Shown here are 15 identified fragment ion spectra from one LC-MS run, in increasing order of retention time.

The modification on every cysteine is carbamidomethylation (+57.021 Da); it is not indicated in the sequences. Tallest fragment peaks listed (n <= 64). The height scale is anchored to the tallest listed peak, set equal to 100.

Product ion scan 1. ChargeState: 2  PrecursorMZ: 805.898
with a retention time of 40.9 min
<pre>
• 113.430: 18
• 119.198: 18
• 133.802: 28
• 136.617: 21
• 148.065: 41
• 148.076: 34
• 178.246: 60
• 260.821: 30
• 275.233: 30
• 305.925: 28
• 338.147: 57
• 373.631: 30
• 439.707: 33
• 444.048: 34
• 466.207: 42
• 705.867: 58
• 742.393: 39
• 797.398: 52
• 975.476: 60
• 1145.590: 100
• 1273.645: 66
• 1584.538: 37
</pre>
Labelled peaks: {"y8": 975.476, "y10": 1145.590, "y11": 1273.645, "y12++": 705.867, "b3": 338.147, "b4": 466.207, "y6-NH3": 742.393, "precursor-NH3++": 797.398}
Leading candidate: EAHQGLSEIQNTQR
Est. probability: 90%
Mods: none; Bonds covered: 4 of 13; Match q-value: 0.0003; Protein match: Eukaryotic translation initiation factor 3 subunit C (eif-3.C, O02328)

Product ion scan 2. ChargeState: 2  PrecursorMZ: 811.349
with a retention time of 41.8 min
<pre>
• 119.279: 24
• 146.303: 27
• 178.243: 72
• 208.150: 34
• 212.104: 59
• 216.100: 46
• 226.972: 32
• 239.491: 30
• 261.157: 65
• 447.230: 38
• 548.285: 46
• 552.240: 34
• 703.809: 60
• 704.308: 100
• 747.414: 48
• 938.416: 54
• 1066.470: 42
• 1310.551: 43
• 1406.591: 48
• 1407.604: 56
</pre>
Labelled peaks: {"y2": 261.157, "y3": 447.230, "y4": 548.285, "y7": 938.416, "y8": 1066.470, "y11": 1406.591, "y11++": 703.809, "b2": 216.100, "internal-NP": 212.104, "y11++ 13C": 704.308, "y11 13C": 1407.604}
Leading candidate: TNPNEQTCETWNK
Est. probability: 99%
Mods: only the fixed ones; Bonds covered: 6 of 12; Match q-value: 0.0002; Protein match: DUF19 domain-containing protein (CELE_D1086.6, O17729)

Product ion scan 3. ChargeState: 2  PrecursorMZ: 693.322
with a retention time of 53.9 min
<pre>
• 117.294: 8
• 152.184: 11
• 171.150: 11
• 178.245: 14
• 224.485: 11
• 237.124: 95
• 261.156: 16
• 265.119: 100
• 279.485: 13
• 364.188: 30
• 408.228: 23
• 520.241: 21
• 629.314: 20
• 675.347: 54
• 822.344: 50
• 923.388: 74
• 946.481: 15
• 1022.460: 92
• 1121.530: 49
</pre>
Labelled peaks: {"y5": 520.241, "y8": 822.344, "y9": 923.388, "y10": 1022.460, "y11": 1121.530, "b2": 265.119, "b3": 364.188, "a2": 237.124}
Leading candidate: TYVVTGNMGSNDK
Est. probability: 90%
Mods: none; Bonds covered: 5 of 12; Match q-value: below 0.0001; Protein match: Desmoglein-1 (DSG1, Q02413)

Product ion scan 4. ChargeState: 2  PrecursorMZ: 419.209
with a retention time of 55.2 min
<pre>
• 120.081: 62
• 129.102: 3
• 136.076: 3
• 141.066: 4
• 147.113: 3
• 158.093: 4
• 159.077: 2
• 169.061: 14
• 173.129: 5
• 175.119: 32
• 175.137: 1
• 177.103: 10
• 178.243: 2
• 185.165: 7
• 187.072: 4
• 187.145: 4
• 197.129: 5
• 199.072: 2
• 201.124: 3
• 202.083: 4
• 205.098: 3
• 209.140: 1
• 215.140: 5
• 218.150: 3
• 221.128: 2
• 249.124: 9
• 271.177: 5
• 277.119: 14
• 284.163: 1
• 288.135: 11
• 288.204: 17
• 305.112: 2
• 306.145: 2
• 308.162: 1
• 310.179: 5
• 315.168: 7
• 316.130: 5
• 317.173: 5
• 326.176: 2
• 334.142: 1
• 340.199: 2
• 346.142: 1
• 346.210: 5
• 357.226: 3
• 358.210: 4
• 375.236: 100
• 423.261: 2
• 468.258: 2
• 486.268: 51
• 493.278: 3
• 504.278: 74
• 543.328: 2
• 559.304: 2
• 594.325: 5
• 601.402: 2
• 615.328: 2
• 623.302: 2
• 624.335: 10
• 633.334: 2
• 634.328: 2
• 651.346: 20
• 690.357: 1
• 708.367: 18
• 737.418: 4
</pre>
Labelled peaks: {"y1": 175.119, "y2": 288.204, "y3": 375.236, "y4": 504.278, "y5": 651.346, "y5++": 326.176, "y6": 708.367, "b2": 187.072, "b3": 334.142, "y1-NH3": 158.093, "y2-NH3": 271.177, "y3-H2O": 357.226, "y3-NH3": 358.210, "y4-H2O": 486.268, "y5-H2O": 633.334, "y5-H2O++": 317.173, "y6-H2O": 690.357, "b2-H2O": 169.061, "b3-H2O": 316.130, "a2": 159.077, "a3": 306.145, "internal-SI-CO": 173.129, "internal-GF-CO": 177.103, "internal-SI": 201.124, "internal-GF": 205.098, "internal-FE-CO": 249.124, "internal-FE": 277.119, "immonium F": 120.081}
Leading candidate: EGFESIR
Est. probability: 99%
Mods: none; Bonds covered: 6 of 6; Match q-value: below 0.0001; Protein match: Chaperonin homolog Hsp-60, mitochondrial (hsp-60, P50140)

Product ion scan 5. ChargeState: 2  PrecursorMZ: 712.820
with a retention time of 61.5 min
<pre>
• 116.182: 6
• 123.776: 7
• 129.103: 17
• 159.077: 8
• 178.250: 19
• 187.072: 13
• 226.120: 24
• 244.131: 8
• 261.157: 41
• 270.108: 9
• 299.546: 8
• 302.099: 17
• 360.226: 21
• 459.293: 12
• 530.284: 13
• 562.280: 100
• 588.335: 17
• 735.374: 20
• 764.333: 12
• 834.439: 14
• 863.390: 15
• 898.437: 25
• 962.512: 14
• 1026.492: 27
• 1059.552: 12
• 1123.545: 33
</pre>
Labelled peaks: {"y2": 261.157, "y3": 360.226, "y4": 459.293, "y5": 588.335, "y6": 735.374, "y7": 898.437, "y9": 1026.492, "y10": 1123.545, "y10++": 562.280, "b2": 187.072, "b3": 302.099, "y1-H2O": 129.103, "y2-NH3": 244.131, "y7-CH4SO": 834.439, "y10-CH4SO": 1059.552, "a2": 159.077, "internal-PGA": 226.120, "internal-DPG": 270.108}
Leading candidate: ADDPGAYM(ox)EVVNK
Est. probability: 99%
Mods: oxidation on M8; Bonds covered: 9 of 12; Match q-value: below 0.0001; Protein match: Probable clathrin heavy chain 1 (chc-1, P34574)

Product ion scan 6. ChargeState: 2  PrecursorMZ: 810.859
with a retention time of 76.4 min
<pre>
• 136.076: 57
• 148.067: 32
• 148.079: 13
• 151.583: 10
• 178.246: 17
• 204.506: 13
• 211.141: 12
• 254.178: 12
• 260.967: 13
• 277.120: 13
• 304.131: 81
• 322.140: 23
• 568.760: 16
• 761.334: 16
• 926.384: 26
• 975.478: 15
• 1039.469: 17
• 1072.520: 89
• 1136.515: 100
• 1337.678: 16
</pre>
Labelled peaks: {"y8": 926.384, "y9": 1039.469, "y10": 1136.515, "y10++": 568.760, "b3": 322.140, "y7-CH4SO": 761.334, "y10-CH4SO": 1072.520, "b3-H2O": 304.131, "immonium Y": 136.076}
Leading candidate: GTYYPLTGM(ox)DEETK
Est. probability: 90%
Mods: oxidation on M9; Bonds covered: 4 of 13; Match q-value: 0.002; Protein match: Probable arginine kinase ZC434.8 (ZC434.8, Q27535)

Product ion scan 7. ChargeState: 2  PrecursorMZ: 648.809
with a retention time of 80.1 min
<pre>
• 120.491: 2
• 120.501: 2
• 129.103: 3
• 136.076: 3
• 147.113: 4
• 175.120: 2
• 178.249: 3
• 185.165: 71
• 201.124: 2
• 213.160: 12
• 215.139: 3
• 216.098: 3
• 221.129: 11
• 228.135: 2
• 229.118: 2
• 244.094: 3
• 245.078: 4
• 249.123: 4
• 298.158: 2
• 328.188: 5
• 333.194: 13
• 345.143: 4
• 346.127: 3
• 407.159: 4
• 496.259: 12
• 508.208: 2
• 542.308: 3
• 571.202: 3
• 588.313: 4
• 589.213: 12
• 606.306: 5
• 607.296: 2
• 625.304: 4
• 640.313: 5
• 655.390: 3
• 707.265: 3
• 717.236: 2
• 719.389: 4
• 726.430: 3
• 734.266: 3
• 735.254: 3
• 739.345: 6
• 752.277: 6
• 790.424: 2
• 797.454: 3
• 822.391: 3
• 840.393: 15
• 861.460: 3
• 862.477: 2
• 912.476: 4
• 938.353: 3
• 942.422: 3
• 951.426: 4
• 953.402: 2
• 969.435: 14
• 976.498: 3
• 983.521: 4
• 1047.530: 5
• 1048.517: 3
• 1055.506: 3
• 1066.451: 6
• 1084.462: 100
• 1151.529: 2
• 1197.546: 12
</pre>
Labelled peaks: {"y1": 147.113, "y2": 333.194, "y3": 496.259, "y4": 625.304, "y5": 739.345, "y6": 840.393, "y7": 969.435, "y8": 1084.462, "y9": 1197.546, "b2": 213.160, "b3": 328.188, "y1-H2O": 129.103, "y4-H2O": 607.296, "y6-H2O": 822.391, "y7-H2O": 951.426, "y8-H2O": 1066.451, "a2": 185.165, "internal-ID-CO": 201.124, "internal-TN": 216.098, "internal-ID": 229.118, "internal-NE": 244.094, "internal-DE": 245.078, "internal-ETN": 345.143, "internal-DET": 346.127, "internal-NEY": 407.159, "internal-TNEY": 508.208, "immonium Y": 136.076}
Leading candidate: VIDETNEYWK
Est. probability: 99%
Mods: none; Bonds covered: 9 of 9; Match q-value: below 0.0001; Protein match: Inorganic pyrophosphatase 1 (pyp-1, Q18680)

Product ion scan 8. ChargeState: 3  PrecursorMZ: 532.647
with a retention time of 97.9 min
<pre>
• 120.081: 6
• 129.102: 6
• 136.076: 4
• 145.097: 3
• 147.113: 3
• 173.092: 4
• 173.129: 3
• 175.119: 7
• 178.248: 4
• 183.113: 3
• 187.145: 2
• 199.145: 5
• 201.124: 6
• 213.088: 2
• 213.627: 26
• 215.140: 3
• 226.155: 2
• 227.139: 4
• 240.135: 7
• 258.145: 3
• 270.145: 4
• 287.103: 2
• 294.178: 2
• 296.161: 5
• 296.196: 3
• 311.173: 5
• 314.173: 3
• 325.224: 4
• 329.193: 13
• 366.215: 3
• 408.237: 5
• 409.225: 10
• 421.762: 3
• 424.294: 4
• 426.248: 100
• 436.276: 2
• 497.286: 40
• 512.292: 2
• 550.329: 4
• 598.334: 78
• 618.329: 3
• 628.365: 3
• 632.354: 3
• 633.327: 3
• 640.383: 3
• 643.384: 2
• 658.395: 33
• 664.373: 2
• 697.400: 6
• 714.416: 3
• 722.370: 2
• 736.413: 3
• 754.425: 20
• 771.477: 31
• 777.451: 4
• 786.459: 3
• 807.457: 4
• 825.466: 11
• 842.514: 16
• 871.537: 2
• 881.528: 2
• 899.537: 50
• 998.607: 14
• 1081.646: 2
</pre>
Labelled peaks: {"y1": 175.119, "y3": 329.193, "y4": 426.248, "y4++": 213.627, "y5": 497.286, "y6": 598.334, "y7": 697.400, "y8": 754.425, "y9": 825.466, "b2": 226.155, "b3": 325.224, "b4": 424.294, "b6": 658.395, "b7": 771.477, "b8": 842.514, "b8++": 421.762, "b9": 899.537, "b10": 998.607, "b11++": 550.329, "y4-H2O": 408.237, "y4-NH3": 409.225, "y8-H2O": 736.413, "y9-H2O": 807.457, "b6-H2O": 640.383, "b9-H2O": 881.528, "b11-H2O": 1081.646, "a9": 871.537, "internal-TA-CO": 145.097, "internal-TA": 173.092, "internal-VT-CO": 173.129, "internal-VT-H2O": 183.113, "internal-VV": 199.145, "internal-VT": 201.124, "internal-GVT-H2O": 240.135, "internal-GVT": 258.145, "internal-TAP": 270.145, "internal-PVV": 296.196, "internal-PVVSFI": 643.384, "immonium F": 120.081}
Leading candidate: KPVVSFIAGVTAPPGR
Est. probability: 99%
Mods: none; Bonds covered: 12 of 15; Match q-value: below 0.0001

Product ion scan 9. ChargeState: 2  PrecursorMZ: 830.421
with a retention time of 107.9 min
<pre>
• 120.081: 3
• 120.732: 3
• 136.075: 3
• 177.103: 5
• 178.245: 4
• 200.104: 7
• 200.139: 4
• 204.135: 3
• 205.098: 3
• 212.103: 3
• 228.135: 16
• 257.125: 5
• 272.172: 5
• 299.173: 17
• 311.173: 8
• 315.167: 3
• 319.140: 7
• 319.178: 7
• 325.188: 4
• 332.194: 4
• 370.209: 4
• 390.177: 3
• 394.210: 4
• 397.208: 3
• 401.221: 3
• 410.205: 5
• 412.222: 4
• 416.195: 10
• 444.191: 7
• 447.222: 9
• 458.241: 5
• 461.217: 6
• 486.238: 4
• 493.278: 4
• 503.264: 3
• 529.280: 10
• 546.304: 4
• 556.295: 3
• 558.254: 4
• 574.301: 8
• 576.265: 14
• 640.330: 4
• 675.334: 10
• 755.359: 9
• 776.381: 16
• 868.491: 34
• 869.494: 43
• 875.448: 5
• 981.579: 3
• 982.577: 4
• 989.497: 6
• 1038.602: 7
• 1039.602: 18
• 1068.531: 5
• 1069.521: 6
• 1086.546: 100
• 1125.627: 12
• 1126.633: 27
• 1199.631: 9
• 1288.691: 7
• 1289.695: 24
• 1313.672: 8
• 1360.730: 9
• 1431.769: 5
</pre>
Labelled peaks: {"y2": 204.135, "y3": 332.194, "y4": 447.222, "y5": 576.265, "y6": 675.334, "y7": 776.381, "y8": 875.448, "y9": 989.497, "y10": 1086.546, "y11": 1199.631, "y12": 1313.672, "b3": 200.104, "b5": 461.217, "b6": 574.301, "y3-NH3": 315.167, "y5-H2O": 558.254, "y10-H2O": 1068.531, "y10-NH3": 1069.521, "b5-NH3": 444.191, "b6-H2O": 556.295, "a6": 546.304, "internal-PNV": 311.173, "internal-GFN": 319.140, "internal-NLP": 325.188, "internal-AGFN": 390.177, "internal-PNVT": 412.222, "internal-PNVTVE": 640.330, "immonium F": 120.081}
Leading candidate: AAGFNLPNVTVEDQGK
Est. probability: 99%
Mods: none; Bonds covered: 12 of 15; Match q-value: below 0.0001; Protein match: Small ribosomal subunit protein eS17 (rps-17, O01692)

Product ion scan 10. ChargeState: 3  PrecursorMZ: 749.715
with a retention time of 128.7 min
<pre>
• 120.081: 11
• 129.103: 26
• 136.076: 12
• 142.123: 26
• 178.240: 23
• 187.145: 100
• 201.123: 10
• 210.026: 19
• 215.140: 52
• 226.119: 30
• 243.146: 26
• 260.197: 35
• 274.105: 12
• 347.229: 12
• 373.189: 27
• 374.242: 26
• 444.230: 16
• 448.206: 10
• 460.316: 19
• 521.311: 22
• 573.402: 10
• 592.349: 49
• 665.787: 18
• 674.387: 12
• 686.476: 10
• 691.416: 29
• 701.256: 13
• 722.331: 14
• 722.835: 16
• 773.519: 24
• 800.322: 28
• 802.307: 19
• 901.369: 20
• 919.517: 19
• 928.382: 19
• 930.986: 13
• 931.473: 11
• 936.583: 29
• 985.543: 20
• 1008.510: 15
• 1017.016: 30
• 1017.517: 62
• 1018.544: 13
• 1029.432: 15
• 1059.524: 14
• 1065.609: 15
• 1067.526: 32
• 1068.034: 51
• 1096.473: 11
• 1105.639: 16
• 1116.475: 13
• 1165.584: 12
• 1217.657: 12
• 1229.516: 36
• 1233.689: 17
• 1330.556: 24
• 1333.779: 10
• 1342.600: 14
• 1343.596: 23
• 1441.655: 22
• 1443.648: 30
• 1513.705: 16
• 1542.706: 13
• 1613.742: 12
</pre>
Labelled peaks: {"y2": 260.197, "y3": 374.242, "y4": 521.311, "y5": 592.349, "y6": 691.416, "y8": 919.517, "y10": 1105.639, "y11": 1233.689, "y16++": 930.986, "y18++": 1017.016, "y19++": 1067.526, "b2": 215.140, "b13": 1443.648, "b13++": 722.331, "y6-NH3": 674.387, "y18-NH3++": 1008.510, "a2": 187.145, "internal-TGD": 274.105, "immonium F": 120.081, "b13++ 13C": 722.835, "y18++ 13C": 1017.517, "y19++ 13C": 1068.034}
Leading candidate: ITGDFEDHVQSVDIVAFNKI
Est. probability: 99%
Mods: none; Bonds covered: 12 of 19; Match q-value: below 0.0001

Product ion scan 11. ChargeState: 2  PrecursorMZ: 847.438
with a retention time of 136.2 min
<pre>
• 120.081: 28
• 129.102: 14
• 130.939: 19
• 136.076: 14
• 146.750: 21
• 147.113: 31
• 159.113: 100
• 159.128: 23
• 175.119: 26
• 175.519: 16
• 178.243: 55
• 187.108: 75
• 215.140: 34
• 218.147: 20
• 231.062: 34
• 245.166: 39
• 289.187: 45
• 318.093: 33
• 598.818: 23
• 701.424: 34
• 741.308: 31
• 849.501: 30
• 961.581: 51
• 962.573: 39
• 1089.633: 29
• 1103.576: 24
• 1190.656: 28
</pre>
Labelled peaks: {"y1": 147.113, "y2": 218.147, "y3": 289.187, "y7": 701.424, "y9": 961.581, "y10": 1089.633, "b2": 187.108, "y1-H2O": 129.102, "a2": 159.113, "internal-DD": 231.062, "internal-DDS": 318.093, "immonium F": 120.081}
Leading candidate: SVDDSTQLFELAVAAK
Est. probability: 99%
Mods: none; Bonds covered: 7 of 15; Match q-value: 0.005; Protein match: Nuclear pore complex protein Nup98-Nup96 (npp-10, G5EEH9)

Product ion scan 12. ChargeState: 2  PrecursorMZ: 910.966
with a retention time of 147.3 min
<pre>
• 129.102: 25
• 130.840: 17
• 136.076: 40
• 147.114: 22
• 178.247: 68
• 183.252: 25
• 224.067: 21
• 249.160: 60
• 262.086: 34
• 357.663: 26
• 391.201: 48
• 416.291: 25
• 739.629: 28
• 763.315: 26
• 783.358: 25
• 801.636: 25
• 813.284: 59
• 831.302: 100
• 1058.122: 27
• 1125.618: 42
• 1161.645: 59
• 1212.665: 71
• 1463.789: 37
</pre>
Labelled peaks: {"y1": 147.114, "y4": 416.291, "y10": 1125.618, "y11": 1212.665, "b3": 391.201, "y1-H2O": 129.102, "a2": 249.160, "immonium Y": 136.076}
Leading candidate: YLNM(ox)ASTNFLSFIGVK
Est. probability: 90%
Mods: oxidation on M4; Bonds covered: 5 of 15; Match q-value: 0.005; Protein match: Serine palmitoyltransferase 1 (sptl-1, P91079)

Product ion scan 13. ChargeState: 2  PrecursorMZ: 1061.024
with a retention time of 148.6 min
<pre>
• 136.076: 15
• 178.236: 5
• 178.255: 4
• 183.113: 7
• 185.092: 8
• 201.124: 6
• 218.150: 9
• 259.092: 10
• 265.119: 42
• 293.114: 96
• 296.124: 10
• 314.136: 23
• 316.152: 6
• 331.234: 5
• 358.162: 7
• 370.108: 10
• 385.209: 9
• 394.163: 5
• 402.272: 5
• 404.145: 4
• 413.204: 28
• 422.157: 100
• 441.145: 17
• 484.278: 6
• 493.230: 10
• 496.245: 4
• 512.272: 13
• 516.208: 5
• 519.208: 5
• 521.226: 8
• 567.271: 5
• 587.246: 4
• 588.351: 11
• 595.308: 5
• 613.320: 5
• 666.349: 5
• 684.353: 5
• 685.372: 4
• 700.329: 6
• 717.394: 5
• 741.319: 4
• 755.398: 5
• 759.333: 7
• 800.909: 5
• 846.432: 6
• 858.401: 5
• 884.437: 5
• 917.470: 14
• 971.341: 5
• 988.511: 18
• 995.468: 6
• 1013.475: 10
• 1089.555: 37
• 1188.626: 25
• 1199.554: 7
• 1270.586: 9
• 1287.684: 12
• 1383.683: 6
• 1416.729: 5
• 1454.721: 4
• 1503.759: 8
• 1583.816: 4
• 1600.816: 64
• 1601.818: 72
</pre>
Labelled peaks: {"y2": 218.150, "y3": 331.234, "y4": 402.272, "y5": 588.351, "y6": 717.394, "y7": 846.432, "y8": 917.470, "y9": 988.511, "y10": 1089.555, "y11": 1188.626, "y12": 1287.684, "y13": 1416.729, "y14": 1503.759, "y15": 1600.816, "y15++": 800.909, "b2": 293.114, "b3": 422.157, "b4": 521.226, "y2-NH3": 201.124, "y15-NH3": 1583.816, "b3-H2O": 404.145, "a2": 265.119, "a3": 394.163, "a4": 493.230, "internal-PS": 185.092, "internal-EE": 259.092, "internal-PSE-H2O": 296.124, "internal-PSE": 314.136, "internal-SEV": 316.152, "internal-EEV": 358.162, "internal-EVPS": 413.204, "internal-PSEVV": 512.272, "internal-AEEW": 516.208, "internal-PSEVVT": 613.320, "immonium Y": 136.076, "y15 13C": 1601.818}
Leading candidate: YEEVPSEVVTAAEEWAIAK
Est. probability: 99%
Mods: none; Bonds covered: 16 of 18; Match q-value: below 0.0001; Protein match: Proteasome subunit alpha type-3 (pas-7, Q09583)

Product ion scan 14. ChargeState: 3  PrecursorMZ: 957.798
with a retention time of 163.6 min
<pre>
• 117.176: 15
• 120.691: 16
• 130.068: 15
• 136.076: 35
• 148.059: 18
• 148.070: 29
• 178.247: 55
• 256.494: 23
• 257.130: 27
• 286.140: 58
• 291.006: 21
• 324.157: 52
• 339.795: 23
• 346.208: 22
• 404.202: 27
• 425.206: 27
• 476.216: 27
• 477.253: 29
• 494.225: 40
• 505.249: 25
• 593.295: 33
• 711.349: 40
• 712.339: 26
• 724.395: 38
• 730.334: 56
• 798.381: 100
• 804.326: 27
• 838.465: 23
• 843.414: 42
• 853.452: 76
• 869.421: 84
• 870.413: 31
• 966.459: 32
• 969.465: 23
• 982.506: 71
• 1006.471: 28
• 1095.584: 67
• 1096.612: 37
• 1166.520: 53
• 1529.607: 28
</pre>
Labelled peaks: {"y3": 346.208, "y4": 477.253, "y6": 711.349, "y7": 798.381, "y8": 869.421, "y9": 982.506, "y10": 1095.584, "y16++": 853.452, "b3": 286.140, "b7": 730.334, "b8": 843.414, "b9": 1006.471, "b10": 1166.520, "internal-PPE": 324.157, "internal-PPET": 425.206, "immonium Y": 136.076}
Leading candidate: DGILSDEIYCPPETSVLLASYAMQAK
Est. probability: 90%
Mods: only the fixed ones; Bonds covered: 12 of 25; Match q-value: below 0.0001; Protein match: Moesin/ezrin/radixin homolog 1 (erm-1, G5EGU8)

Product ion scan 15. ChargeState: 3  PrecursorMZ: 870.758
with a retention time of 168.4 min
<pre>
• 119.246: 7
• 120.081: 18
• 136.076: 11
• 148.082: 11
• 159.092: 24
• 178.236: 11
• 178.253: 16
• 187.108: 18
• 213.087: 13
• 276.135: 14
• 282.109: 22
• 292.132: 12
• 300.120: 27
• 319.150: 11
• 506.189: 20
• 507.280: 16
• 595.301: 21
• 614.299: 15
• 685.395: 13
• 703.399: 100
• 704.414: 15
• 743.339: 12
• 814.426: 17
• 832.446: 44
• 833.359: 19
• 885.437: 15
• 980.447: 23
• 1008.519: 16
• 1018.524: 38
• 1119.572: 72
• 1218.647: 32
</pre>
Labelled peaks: {"y5": 507.280, "y7": 703.399, "y8": 832.446, "y9": 1018.524, "y10": 1119.572, "y11": 1218.647, "b7": 833.359, "b8": 980.447, "y7-H2O": 685.395, "y8-H2O": 814.426, "a2": 187.108, "internal-PD": 213.087, "internal-FQ": 276.135, "internal-PDS-H2O": 282.109, "internal-PDS": 300.120, "internal-FQDD": 506.189, "immonium F": 120.081, "immonium W": 159.092}
Leading candidate: DVFQDDLFPDSLVTWEPVTTGTK
Est. probability: 90%
Mods: none; Bonds covered: 8 of 22; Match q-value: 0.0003; Protein match: Coronin-7 (pod-1, K8ESK9)

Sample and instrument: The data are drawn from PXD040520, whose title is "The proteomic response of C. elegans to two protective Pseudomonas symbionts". Sample organism: Caenorhabditis elegans. The sample: material: whole body; genotype: wild type; treatment: Escherichia coli OP50 (control); time: 12 h post L4 (young adult); medium: peptone-free medium plates. Cleavage enzyme: trypsin. Acquisition details: instrument Orbitrap Fusion Lumos, fragmentation HCD.